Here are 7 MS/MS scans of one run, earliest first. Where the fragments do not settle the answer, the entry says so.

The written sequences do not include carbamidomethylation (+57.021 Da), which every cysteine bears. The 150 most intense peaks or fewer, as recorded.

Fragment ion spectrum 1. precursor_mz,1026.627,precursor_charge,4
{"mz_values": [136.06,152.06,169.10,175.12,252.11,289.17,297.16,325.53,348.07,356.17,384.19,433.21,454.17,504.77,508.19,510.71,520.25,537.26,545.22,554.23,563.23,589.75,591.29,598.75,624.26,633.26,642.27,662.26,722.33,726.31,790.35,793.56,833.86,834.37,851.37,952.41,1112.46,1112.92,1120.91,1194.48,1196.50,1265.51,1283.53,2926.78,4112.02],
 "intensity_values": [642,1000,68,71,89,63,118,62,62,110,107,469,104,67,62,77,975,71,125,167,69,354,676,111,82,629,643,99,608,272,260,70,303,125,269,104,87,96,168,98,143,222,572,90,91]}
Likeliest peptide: HNSDAHSTTSSASPAQSPCYS(ph)NQSDDGS(ph)DTEMASGSNR (speculative, 20%) or HNSDAHSTTSSASPAQSPCYSNQS(ph)DDGS(ph)DTEMASGSNR (speculative, 20%) or HNSDAHSTTSSASPAQSPCYS(ph)NQS(ph)DDGSDTEMASGSNR (speculative, 15%) or HNSDAHSTTSSASPAQSPCY(ph)SNQSDDGS(ph)DTEMASGSNR (speculative, 10%)
The fragments leave the site open.
Peak annotations (top candidate): 169.10 = int PA; 175.12 = y(1)+; 252.11 = b(2)+; 289.17 = y(2)+; 297.16 = int PAQ; 384.19 = int SPAQ; 433.21 = y(4)+; 454.17 = b(4)+; 510.71 = b(10)-H2O++; 520.25 = y(5)+; 554.23 = b(11)-H2O++; 563.23 = b(11)++; 589.75 = b(12)-H2O++; 591.29 = y(6)+; 598.75 = b(12)++; 633.26 = b(13)-H2O++; 642.27 = b(13)++; 662.26 = b(6)+; 722.33 = y(7)+; 726.31 = b(15)++; 790.35 = b(16)++; 833.86 = b(17)++; 851.37 = y(8)+; 952.41 = y(9)+; 1196.50 = b(12)+; 1265.51 = b(13)-H2O+; 1283.53 = b(13)+

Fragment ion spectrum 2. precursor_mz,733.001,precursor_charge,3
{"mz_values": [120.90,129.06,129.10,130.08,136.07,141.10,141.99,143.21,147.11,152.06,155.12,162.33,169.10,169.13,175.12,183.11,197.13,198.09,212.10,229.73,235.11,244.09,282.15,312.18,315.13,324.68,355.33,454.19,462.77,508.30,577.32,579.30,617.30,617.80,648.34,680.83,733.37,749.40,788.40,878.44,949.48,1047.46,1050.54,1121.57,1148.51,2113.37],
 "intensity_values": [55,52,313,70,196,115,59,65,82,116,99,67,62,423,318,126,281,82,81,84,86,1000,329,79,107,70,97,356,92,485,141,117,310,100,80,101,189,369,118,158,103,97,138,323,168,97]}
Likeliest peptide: (pyro)-QVAGDAPVEQATAETAS(ph)PVHR (firm, 99%)
Peak annotations: 141.10 = int AP-CO; 169.10 = int AP; 169.13 = int PV-CO; 175.12 = y(1)+; 183.11 = a(2)+; 197.13 = int PV; 244.09 = int AGD; 282.15 = b(3)+; 312.18 = y(2)+; 315.13 = int AGDA; 324.68 = y(6)-H3PO4++; 454.19 = b(5)+; 508.30 = y(4)+; 577.32 = y(5)-H3PO4+; 749.40 = y(7)-H3PO4+; 878.44 = y(8)-H3PO4+; 949.48 = y(9)-H3PO4+; 1047.46 = y(9)+; 1050.54 = y(10)-H3PO4+; 1121.57 = y(11)-H3PO4+; 1148.51 = y(10)+

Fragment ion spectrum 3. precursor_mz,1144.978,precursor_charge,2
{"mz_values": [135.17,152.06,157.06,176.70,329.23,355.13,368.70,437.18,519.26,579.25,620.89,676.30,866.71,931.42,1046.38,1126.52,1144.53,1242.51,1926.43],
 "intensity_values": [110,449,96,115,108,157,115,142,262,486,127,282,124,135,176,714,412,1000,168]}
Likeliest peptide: AASS(ph)PSNPAALPVASDSS(ph)PMGSK (speculative, 30%) or AASSPS(ph)NPAALPVASDSS(ph)PMGSK (speculative, 10%) or AASS(ph)PSNPAALPVASDS(ph)SPMGSK (speculative, 5%) or AAS(ph)SPSNPAALPVASDSS(ph)PMGSK (speculative, 5%)
The fragments leave the site open.
Peak annotations (top candidate): 519.26 = y(5)+; 1046.38 = y(10)+; 1242.51 = y(12)+

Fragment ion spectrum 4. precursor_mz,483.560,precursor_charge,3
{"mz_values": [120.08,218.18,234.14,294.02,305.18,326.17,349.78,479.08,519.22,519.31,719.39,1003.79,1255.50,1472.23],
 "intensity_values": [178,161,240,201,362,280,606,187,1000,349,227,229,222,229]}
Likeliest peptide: TGS(ph)YGALAEITASK (tentative, 50%) or T(ph)GSYGALAEITASK (tentative, 40%)
The fragments leave the site open.
Peak annotations (top candidate): 234.14 = y(2)+; 305.18 = y(3)+; 519.22 = b(6)-H3PO4+; 519.31 = y(5)+; 719.39 = y(7)+

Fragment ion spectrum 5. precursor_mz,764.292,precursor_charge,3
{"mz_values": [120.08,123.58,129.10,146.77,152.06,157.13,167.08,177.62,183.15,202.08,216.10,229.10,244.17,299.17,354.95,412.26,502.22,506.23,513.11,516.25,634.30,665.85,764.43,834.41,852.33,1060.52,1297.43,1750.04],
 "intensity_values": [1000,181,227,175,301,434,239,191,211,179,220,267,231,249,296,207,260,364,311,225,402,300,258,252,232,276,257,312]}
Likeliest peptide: SVAS(ph)NQSEMEFS(ph)SLQDM(ox)PK (speculative, 15%) or S(ph)VASNQSEMEFS(ph)SLQDM(ox)PK (speculative, 15%) or SVASNQS(ph)EMEFS(ph)SLQDM(ox)PK (speculative, 10%) or S(ph)VAS(ph)NQSEMEFSSLQDM(ox)PK (speculative, 5%)
The fragments leave the site open.
Peak annotations (top candidate): 120.08 = Imm-F; 129.10 = y(1)-H2O+; 244.17 = y(2)+; 506.23 = y(4)+; 634.30 = y(5)+; 834.41 = y(7)+

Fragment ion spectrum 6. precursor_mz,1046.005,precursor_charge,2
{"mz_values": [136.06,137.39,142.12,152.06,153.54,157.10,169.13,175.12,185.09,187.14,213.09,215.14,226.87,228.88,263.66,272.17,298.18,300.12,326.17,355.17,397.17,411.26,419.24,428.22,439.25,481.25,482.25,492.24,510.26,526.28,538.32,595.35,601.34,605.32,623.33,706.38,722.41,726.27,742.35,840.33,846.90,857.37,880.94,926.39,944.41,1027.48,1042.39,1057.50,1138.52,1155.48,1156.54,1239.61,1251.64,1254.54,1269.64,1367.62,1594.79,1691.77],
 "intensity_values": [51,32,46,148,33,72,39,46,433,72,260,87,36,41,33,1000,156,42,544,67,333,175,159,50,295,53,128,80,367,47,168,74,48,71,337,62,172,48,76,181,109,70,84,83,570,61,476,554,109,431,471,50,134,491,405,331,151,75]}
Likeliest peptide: LTPSPDIIVLSDNEASS(ph)PR (good, 90%) or LTPSPDIIVLSDNEAS(ph)SPR (speculative, 5%)
The fragments leave the site open.
Peak annotations (top candidate): 157.10 = int PS-CO; 175.12 = y(1)+; 185.09 = int PS; 187.14 = a(2)+; 213.09 = int PD; 215.14 = b(2)+; 272.17 = y(2)+; 300.12 = int SPD; 326.17 = int PDI; 397.17 = int PSPD; 428.22 = y(4)-H3PO4+; 439.25 = int PDII; 510.26 = int PSPDI; 538.32 = int PDIIV; 623.33 = int PSPDII; 706.38 = b(7)-H2O+; 726.27 = y(6)+; 742.35 = y(7)-H3PO4+; 840.33 = y(7)+; 846.90 = y(15)++; 857.37 = y(8)-H3PO4+; 944.41 = y(9)-H3PO4+; 1042.39 = y(9)+; 1057.50 = y(10)-H3PO4+; 1155.48 = y(10)+; 1156.54 = y(11)-H3PO4+; 1254.54 = y(11)+; 1269.64 = y(12)-H3PO4+; 1367.62 = y(12)+; 1594.79 = y(15)-H3PO4+

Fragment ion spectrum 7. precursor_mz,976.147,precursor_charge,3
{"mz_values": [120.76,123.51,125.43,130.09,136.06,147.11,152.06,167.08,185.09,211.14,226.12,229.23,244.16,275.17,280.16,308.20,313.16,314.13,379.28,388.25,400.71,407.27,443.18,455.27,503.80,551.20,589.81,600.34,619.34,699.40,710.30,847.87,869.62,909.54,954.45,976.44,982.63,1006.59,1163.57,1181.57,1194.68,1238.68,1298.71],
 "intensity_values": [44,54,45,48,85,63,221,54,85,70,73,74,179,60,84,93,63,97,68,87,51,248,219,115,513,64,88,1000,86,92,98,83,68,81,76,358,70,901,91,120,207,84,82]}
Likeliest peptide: SPEEPSTPGTVVSS(ph)PSISTPPIVPDIQK (tentative, 50%) or SPEEPSTPGTVVSSPS(ph)ISTPPIVPDIQK (speculative, 15%) or SPEEPSTPGTVVS(ph)SPSISTPPIVPDIQK (speculative, 10%) or SPEEPST(ph)PGTVVSSPSISTPPIVPDIQK (speculative, 5%)
The fragments leave the site open.
Peak annotations (top candidate): 130.09 = y(1)-NH3+; 147.11 = y(1)+; 167.08 = b(2)-H2O+; 185.09 = b(2)+; 211.14 = int PI; 275.17 = y(2)+; 308.20 = int PPI; 314.13 = b(3)+; 388.25 = y(3)+; 407.27 = int PPIV; 443.18 = b(4)+; 455.27 = y(8)++; 503.80 = y(9)++; 600.34 = y(5)+; 619.34 = int PPIVPD; 699.40 = y(6)+; 710.30 = b(7)-H2O+; 909.54 = y(8)+; 1006.59 = y(9)+; 1163.57 = b(12)-H2O+; 1181.57 = b(12)+; 1194.68 = y(11)+

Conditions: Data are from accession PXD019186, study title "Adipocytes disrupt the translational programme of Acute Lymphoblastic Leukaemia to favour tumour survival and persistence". Derived from Homo sapiens. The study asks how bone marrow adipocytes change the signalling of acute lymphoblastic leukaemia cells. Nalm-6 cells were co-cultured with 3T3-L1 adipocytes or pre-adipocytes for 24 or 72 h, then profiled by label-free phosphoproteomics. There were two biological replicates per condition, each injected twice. Sample conditions: strain: Nalm-6; material: leukaemia cells isolated from co-culture; health: acute lymphoblastic leukaemia; medium: RPMI 1640 with 10% FBS; extract: phosphopeptides (TiO2 enrichment). Protease: trypsin. The mass spectrometer used for acquisition was Q Exactive.